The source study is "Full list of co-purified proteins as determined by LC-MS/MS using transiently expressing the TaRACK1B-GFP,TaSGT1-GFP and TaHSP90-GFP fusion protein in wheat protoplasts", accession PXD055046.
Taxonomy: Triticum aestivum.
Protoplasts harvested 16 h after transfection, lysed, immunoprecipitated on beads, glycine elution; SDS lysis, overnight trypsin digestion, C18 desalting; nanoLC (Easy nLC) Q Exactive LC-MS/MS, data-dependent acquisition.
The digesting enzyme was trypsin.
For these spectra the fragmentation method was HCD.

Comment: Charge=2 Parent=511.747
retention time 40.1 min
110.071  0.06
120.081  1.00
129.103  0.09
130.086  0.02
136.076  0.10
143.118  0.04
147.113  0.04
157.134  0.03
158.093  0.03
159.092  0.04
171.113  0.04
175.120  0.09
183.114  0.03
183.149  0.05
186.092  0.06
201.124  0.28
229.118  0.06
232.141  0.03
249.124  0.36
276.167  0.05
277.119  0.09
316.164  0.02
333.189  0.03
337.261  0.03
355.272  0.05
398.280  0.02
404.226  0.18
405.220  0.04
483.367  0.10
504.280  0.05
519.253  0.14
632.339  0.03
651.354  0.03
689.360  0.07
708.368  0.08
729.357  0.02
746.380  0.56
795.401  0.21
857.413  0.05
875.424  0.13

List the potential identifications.
FEGGLDATGR 99%

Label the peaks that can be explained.
mz,ion
175.120,y1 +R
232.141,y2 +G
333.189,y3 +T
404.226,y4 +A
519.253,y5 +D
632.339,y6 +L
689.360,y7 +G
746.380,y8 +G
875.424,y9 +E
277.119,b2 +FE
158.093,y1-NH3
316.164,y3-NH3
729.357,y8-NH3
857.413,y9-H2O
249.124,a2
143.118,internal GL-CO
171.113,internal GL
201.124,internal LD-CO
229.118,internal LD
120.081,imm. F